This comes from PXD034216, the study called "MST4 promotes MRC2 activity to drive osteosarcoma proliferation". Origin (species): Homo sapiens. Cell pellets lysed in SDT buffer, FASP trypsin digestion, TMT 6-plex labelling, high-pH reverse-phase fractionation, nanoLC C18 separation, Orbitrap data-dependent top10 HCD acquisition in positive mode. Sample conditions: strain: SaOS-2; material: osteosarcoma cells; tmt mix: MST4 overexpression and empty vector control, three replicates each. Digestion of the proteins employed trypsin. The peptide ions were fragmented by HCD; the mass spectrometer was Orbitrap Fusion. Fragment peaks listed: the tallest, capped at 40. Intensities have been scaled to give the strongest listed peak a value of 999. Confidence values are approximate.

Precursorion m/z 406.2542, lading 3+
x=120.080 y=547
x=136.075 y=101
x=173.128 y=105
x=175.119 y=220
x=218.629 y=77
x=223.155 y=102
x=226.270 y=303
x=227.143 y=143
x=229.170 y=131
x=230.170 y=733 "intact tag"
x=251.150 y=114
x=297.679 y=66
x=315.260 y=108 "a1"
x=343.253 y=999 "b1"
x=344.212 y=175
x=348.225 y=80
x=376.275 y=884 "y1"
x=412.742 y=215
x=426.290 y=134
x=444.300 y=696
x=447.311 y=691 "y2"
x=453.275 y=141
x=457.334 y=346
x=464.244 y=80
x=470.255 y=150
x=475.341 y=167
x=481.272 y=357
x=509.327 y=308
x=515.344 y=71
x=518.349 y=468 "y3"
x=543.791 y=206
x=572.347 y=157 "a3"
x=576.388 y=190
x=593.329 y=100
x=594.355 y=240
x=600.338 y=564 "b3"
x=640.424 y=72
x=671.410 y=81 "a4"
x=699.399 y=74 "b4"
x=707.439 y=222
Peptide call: [TMT6plex]-LPC[Carbamidomethyl]VAAK[TMT6plex]
Reliability: 99%
Mods: a TMT 6/10/11-plex tag on the N-terminus, carbamidomethylation on C3 and a TMT 6/10/11-plex tag on K7
Molecular formula: C49[13C]8H99N11[15N]2O13S
Share of listed intensity explained: 45%
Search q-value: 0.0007
Taxon: Homo sapiens
Observed mass: 1215.741 Da